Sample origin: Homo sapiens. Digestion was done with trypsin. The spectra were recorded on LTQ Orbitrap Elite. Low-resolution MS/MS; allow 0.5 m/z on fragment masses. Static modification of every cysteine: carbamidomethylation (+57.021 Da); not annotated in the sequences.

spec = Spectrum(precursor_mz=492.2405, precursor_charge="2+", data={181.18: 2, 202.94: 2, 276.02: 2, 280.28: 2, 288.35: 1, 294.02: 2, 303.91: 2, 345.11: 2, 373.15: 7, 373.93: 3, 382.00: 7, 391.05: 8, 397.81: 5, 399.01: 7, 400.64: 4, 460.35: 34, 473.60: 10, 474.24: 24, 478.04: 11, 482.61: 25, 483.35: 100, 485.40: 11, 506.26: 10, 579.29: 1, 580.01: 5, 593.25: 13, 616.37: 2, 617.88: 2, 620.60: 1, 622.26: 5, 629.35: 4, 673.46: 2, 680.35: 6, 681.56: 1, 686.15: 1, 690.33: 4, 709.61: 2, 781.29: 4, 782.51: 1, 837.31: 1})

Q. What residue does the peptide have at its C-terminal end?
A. R = arginine.

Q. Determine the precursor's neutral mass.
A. The neutral mass is 982.466 Da, from (m/z − 1.00728) × 2.

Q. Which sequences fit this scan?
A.
#1 SDTSSPEVR[Label:13C(6)] | almost certain

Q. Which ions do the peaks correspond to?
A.
| m/z | ion |
|---|---|
| 506.26 | y4 |
| 593.25 | y5 +S |
| 680.35 | y6 +S |
| 781.29 | y7 +T |
| 202.94 | b2 +SD |
| 303.91 | b3 +T |
| 391.05 | b4 +S |
| 478.04 | b5 +S |
| 373.15 | b4-H2O |
| 686.15 | b7-H2O |
| 276.02 | a3 |
| 483.35 | prec-H2O^2+ |

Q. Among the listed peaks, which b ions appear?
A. b2, b3, b4 and b5.

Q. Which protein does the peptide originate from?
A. Serine/arginine repetitive matrix protein 2 (SRRM2, Q9UQ35), residues 1069 to 1077.

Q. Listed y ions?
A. y4, y5, y6 and y7.